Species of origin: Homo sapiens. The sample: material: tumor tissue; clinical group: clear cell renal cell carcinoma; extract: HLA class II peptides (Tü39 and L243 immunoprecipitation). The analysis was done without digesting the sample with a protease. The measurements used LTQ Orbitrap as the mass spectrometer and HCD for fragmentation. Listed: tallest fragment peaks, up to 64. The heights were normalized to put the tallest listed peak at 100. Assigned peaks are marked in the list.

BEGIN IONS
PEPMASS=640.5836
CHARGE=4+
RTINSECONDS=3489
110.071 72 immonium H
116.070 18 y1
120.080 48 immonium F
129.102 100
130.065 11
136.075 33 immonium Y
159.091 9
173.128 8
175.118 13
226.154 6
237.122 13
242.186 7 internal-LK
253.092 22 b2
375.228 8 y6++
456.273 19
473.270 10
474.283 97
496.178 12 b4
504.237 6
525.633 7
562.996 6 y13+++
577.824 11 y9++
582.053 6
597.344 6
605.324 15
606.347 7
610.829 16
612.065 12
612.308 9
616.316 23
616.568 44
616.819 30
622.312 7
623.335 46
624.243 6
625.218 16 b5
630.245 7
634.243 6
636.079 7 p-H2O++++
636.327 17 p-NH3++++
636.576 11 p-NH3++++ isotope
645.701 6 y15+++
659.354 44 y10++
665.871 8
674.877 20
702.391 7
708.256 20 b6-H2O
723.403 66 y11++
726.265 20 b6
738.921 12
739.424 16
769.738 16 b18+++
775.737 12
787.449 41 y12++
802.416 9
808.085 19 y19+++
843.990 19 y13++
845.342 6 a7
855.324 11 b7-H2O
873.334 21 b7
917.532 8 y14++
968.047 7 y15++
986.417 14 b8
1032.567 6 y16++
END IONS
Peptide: HDNEETFLKKYLYEIARRHP
Confidence in the match: firm
Alternative assignments: none found
Formula: C116H175N33O33 | Mass error: +0.9 ppm | Share of listed intensity explained: 50% | Bond coverage: 13 of 19 | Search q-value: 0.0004 | Observed mass: 2558.305 Da | Order not fixed by the main ion series: N3-E4, L12-E14, I15-R18